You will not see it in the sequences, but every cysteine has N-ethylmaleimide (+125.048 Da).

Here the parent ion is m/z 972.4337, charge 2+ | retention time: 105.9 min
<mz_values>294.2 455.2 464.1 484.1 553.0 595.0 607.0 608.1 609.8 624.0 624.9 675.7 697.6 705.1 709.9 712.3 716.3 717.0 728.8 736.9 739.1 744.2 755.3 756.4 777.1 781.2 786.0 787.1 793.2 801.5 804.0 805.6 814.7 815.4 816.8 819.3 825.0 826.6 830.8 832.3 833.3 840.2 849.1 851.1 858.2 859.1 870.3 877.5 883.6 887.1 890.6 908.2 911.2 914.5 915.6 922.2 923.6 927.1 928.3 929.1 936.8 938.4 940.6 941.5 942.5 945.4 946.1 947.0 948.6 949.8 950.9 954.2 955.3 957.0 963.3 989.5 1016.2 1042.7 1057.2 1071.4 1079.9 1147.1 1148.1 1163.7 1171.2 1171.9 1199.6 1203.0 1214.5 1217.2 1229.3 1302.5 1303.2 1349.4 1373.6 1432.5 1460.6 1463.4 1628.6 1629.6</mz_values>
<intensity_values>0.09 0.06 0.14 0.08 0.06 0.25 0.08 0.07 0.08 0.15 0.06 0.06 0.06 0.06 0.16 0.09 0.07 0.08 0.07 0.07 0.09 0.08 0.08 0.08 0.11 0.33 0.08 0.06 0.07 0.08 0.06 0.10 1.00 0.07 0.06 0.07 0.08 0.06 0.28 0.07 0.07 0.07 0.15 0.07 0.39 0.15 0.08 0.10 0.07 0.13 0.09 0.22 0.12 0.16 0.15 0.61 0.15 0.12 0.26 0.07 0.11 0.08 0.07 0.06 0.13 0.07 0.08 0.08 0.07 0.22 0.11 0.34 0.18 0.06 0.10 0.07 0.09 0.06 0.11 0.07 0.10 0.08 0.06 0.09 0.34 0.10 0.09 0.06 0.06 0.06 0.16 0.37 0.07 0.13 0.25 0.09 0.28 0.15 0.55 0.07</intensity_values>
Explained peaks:
294.2 → y2
464.1 → y4
484.1 → b5
553.0 → b6-H2O
595.0 → y5
624.0 → b7-H2O
624.9 → b7-H2O+i
755.3 → b8-H2O
781.2 → y7
814.7 → y15(2+)
858.2 → y16(2+)
870.3 → b9-NH3
887.1 → b9
928.3 → y8
929.1 → y8+i
963.3 → prec-H2O(2+)
1016.2 → b10
1057.2 → y9
1171.2 → y10
1217.2 → b12-NH3
1302.5 → y11
1349.4 → b13
1373.6 → y12
1460.6 → y13
1463.4 → b14-NH3
1628.6 → y15
1629.6 → y15+i
Assignment: NNSPASAMNEFADMGIFK, 0.99
Molecular formula: C83H126N22O28S2; Theoretical neutral mass: 1942.8553 Da; Share of listed intensity explained: 43%; Measured neutral mass: 1942.853 Da

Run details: Digest: trypsin. MS instrument: Orbitrap Fusion Lumos | fragmentation: CID. Fragment tolerance: 0.5 m/z.